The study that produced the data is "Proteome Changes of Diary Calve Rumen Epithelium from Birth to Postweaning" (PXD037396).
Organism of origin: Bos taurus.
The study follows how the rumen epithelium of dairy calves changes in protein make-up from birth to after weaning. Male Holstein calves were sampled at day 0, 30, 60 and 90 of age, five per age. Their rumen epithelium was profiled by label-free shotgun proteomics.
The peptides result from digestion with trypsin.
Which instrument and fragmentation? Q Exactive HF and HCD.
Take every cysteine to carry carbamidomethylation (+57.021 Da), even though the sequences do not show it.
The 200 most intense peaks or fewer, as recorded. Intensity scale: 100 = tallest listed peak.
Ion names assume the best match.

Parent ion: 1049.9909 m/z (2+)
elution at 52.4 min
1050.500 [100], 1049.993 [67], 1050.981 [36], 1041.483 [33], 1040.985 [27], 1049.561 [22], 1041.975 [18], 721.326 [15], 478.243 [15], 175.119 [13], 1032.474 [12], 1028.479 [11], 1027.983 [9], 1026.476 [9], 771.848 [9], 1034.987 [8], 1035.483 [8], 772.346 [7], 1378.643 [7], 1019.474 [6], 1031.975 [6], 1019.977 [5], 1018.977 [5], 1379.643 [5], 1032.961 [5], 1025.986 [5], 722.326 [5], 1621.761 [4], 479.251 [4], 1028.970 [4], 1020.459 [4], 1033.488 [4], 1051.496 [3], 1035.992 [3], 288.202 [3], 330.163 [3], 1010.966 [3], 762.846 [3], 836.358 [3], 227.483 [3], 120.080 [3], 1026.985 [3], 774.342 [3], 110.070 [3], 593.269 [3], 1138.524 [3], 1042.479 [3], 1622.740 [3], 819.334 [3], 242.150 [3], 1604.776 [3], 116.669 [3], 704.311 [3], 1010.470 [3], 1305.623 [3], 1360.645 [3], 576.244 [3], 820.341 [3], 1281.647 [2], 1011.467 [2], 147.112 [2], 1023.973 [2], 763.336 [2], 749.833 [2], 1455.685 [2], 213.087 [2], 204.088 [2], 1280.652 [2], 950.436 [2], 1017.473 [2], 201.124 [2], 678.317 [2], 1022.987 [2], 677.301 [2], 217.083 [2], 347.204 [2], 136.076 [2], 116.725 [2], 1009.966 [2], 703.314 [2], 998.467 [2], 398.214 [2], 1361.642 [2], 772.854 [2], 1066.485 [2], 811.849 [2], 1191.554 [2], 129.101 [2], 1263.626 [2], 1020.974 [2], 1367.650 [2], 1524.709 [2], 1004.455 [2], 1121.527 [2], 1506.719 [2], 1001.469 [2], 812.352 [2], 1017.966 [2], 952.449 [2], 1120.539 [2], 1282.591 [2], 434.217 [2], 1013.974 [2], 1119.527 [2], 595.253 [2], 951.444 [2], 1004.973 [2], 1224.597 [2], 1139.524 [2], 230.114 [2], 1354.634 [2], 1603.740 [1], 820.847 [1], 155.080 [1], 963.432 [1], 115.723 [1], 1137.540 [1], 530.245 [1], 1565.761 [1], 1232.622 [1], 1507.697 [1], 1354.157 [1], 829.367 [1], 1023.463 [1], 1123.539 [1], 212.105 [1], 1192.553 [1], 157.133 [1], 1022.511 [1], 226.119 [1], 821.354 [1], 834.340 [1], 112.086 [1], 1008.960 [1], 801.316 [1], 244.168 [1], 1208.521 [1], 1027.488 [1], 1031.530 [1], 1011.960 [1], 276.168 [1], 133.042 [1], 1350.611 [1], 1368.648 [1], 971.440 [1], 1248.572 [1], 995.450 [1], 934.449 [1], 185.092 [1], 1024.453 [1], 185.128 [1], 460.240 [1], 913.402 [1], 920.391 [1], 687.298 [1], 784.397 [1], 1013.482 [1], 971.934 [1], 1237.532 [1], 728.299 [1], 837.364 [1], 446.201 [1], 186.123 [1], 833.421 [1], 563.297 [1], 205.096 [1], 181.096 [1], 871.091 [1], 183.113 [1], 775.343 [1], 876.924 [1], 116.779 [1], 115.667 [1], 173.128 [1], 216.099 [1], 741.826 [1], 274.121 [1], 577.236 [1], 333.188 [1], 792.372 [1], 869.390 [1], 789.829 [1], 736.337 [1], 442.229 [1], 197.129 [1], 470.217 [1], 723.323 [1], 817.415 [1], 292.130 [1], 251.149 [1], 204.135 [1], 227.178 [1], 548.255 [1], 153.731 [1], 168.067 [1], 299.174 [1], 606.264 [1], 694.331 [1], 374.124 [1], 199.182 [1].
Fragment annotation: 175.119 (y1 +R), 276.168 (y2 +T), 347.204 (y3 +A), 478.243 (y4 +M), 593.269 (y5 +D), 721.326 (y6 +Q), 836.358 (y7 +D), 1119.527 (y10 +GLI), 829.367 (y15++), 201.124 (b2 +LS), 1263.626 (b12), 1378.643 (b13 +D), 1506.719 (b14 +Q), 1621.761 (b15 +D), 460.240 (y4-H2O), 576.244 (y5-NH3), 703.314 (y6-H2O), 704.311 (y6-NH3), 819.334 (y7-NH3), 183.113 (b2-H2O), 577.236 (b5-H2O), 1360.645 (b13-H2O), 1603.740 (b15-H2O), 173.128 (a2), 1040.985 (parent-H2O++), 1049.993 (parent++), 299.174 (int. QGL), 112.086 (immonium R-NH3), 479.251 (y4 M+1), 722.326 (y6 M+1), 723.323 (y6 M+2), 820.341 (y7-NH3 M+1), 837.364 (y7 M+1), 1041.483 (parent-H2O++ M+1), 1050.500 (parent++ M+1), 1120.539 (y10 M+1), 1361.642 (b13-H2O M+1), 1379.643 (b13 M+1)
Top candidate: LSLQDAVSQGLIDQDMATR with a calcium ion in place of two protons (+37.947 Da); the site is not settled (confidence 90%)
Protein's organism: Bos taurus
Neutral mass: 2097.967 Da